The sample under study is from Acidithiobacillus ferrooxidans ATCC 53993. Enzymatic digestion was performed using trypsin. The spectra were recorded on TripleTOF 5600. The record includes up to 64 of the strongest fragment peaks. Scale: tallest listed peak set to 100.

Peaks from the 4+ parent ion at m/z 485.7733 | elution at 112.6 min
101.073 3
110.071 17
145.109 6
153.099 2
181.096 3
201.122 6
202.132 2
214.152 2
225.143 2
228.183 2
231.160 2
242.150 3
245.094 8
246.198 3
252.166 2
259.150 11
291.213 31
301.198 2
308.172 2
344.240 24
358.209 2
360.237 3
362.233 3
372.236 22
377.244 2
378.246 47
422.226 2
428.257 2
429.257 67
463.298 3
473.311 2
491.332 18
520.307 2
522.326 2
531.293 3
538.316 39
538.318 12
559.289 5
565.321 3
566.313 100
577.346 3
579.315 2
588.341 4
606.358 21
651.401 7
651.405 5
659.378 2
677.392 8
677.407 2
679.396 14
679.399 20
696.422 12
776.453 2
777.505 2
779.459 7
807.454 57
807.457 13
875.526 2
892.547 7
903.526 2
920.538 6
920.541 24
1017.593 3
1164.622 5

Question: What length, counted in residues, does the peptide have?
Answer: 16 residues in total.

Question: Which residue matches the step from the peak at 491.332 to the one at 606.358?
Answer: The peaks are 115.026 apart, matching aspartate (D) with residue mass 115.027.

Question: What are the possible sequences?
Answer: (+144.10)-GGIGHIQLPM(+15.99)VADLSK(+144.10), 99%

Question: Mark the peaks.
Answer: 291.213: y1 +K(+144.10); 378.246: y2 +S; 491.332: y3 +L; 606.358: y4 +D; 677.392: y5 +A; 776.453: y6 +V; 202.132: b1 +(+144.10)-G; 259.150: b2 +G; 372.236: b3 +I; 429.257: b4 +G; 566.313: b5 +H; 679.399: b6 +I; 807.457: b7 +Q; 920.541: b8 +L; 1017.593: b9 +P; 1164.622: b10 +M(+15.99); 360.237: y2-18; 588.341: y4-18; 659.378: y5-18; 903.526: b8-17; 231.160: a2; 344.240: a3; 538.318: a5; 651.405: a6; 779.459: a7; 892.547: a8; 201.122: int. LS; 214.152: int. IQ-28; 242.150: int. IQ; 245.094: int. PM(+15.99); 308.172: int. IGH; 110.071: imm H; 145.109: cleaved tag